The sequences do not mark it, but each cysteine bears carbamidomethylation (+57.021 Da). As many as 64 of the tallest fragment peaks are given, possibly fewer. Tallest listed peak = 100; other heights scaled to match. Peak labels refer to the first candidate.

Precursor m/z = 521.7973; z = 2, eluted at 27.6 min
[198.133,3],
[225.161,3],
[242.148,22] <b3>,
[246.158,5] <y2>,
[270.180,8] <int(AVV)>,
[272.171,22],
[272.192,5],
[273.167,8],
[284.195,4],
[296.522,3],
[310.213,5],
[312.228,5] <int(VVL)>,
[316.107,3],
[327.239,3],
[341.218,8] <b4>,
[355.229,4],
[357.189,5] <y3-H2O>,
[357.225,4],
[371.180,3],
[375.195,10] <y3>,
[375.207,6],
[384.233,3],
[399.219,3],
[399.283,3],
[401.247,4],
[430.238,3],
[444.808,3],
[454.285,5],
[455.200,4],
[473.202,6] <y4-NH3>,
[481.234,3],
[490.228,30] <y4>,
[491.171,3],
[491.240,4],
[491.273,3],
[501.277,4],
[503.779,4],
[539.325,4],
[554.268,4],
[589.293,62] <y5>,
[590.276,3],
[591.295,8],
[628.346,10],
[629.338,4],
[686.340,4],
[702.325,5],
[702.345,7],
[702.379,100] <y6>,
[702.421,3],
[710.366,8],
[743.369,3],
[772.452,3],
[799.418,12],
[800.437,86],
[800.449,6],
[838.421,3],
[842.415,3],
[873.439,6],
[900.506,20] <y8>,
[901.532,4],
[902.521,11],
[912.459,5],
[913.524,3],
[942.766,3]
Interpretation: AAVVLVDEAR, probability 99%
Mods: none
Elemental formula: C45H79N13O15
Error: -1.7 ppm
Matched intensity: 46%
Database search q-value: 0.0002
Organism: Caulobacter vibrioides
Observed mass: 1041.580 Da

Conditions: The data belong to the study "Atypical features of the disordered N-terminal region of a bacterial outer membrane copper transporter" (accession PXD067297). The sample originates from Caulobacter vibrioides NA1000. The sample: strain: NA1000; medium: PYE. enzyme=trypsin. Instrument: timsTOF Pro.